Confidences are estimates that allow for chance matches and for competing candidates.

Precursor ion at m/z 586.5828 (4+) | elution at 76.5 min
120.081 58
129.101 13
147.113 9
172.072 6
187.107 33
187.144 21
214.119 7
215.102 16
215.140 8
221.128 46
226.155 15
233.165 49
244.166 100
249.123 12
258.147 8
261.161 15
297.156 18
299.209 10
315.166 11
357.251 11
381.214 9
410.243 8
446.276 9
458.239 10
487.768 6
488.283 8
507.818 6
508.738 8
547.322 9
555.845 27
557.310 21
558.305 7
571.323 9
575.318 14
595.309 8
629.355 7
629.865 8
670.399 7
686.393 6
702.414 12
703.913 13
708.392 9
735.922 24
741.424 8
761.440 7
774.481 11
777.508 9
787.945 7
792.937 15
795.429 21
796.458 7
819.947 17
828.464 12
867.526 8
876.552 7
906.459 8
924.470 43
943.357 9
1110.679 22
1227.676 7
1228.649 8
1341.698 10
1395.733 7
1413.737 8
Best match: FLGGVTIANGGVM[Oxidation]PHVHAVLLPK 99%
PTMs: oxidation on M13
Monoisotopic mass: 2342.2933 Da
Precursor error: +3.8 ppm
Matched intensity: 57%
Source protein: Histone H2A (TGME49_261580, A0A125YFR3)
Organism: Toxoplasma gondii
Precursor neutral mass: 2342.302 Da
Order not fixed by the main ion series: F1-L2, G3-T6, G10-V12, P14-H15, H17-L20
Peak annotations:
120.081 58 immonium F
129.101 13 y1-H2O
147.113 9 y1
172.072 6 NG internal
187.107 33 unassigned
187.144 21 TI-CO internal
214.119 7 GGV internal
215.102 16 unassigned
215.140 8 TI internal
221.128 46 unassigned
226.155 15 y2-H2O
233.165 49 a2
244.166 100 y2
249.123 12 unassigned
258.147 8 GVT internal
261.161 15 b2
297.156 18 unassigned
299.209 10 unassigned
315.166 11 GGVT internal
357.251 11 y3
381.214 9 unassigned
410.243 8 unassigned
446.276 9 unassigned
458.239 10 unassigned
487.768 6 unassigned
488.283 8 unassigned
507.818 6 unassigned
508.738 8 unassigned
547.322 9 y10-NH3++
555.845 27 y10++
557.310 21 b6-H2O
558.305 7 unassigned
571.323 9 unassigned
575.318 14 b6
595.309 8 unassigned
629.355 7 y11++
629.865 8 unassigned
670.399 7 b7-H2O
686.393 6 unassigned
702.414 12 unassigned
703.913 13 y14-CH4SO++
708.392 9 unassigned
735.922 24 y14++
741.424 8 b8-H2O
761.440 7 unassigned
774.481 11 unassigned
777.508 9 y7
787.945 7 unassigned
792.937 15 y15++
795.429 21 unassigned
796.458 7 y16-CH4SO++
819.947 17 y16-NH3++
828.464 12 y16++
867.526 8 unassigned
876.552 7 y8
906.459 8 unassigned
924.470 43 unassigned
943.357 9 unassigned
1110.679 22 y10
1227.676 7 unassigned
1228.649 8 unassigned
1341.698 10 unassigned
1395.733 7 unassigned
1413.737 8 unassigned

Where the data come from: Species of origin: Toxoplasma gondii ME49. Sample details: strain: ME49; extract: in-gel tryptic digest. Proteins were cut into peptides with trypsin. MS instrument: Orbitrap Eclipse.